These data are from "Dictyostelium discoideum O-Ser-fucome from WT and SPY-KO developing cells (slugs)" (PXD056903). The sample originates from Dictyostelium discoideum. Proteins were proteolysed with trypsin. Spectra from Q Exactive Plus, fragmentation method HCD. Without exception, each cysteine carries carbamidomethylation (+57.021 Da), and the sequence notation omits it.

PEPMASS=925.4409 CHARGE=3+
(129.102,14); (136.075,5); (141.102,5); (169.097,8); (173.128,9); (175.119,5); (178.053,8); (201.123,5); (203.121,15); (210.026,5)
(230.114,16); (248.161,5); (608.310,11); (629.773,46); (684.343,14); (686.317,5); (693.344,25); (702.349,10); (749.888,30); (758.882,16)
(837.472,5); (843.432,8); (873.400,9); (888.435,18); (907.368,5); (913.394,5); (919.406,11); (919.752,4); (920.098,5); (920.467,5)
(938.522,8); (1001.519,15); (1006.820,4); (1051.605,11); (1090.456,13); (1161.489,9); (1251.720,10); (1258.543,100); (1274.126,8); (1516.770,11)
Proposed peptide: ISDDSKEIIVDSTLPAGCSFDEFTK
Match probability: 0.90
Mods: only the fixed ones
Elemental formula: C120H188N28O45S
Calculated mass: 2773.3004 Da
Intensity explained: 70%
Cleavages seen: 10 of 24
From protein: Cofilin-1A (cofA, P0DJ26)
Position in protein: 31-55
Taxon: Dictyostelium discoideum
Measured neutral mass: 2773.301 Da
Order not shown by the fragments: I1-S2, D3-I8, V10-D11, S12-T13, G17-C18, S19-F23, T24-K25
Marked peaks: 129.10 (y1-H2O+), 141.10 (int. PA-CO), 169.10 (int. PA), 173.13 (a2+), 201.12 (b2+), 248.16 (y2+), 608.31 (b11++), 629.77 (y11++), 686.32 (y12++), 693.34 (b13-H2O++), 702.35 (b13++), 749.89 (b14-H2O++), 758.88 (b14++), 873.40 (y7+), 888.44 (b8+), 1001.52 (b9+), 1090.46 (y9+), 1161.49 (y10+), 1258.54 (y11+), 1516.77 (b14+)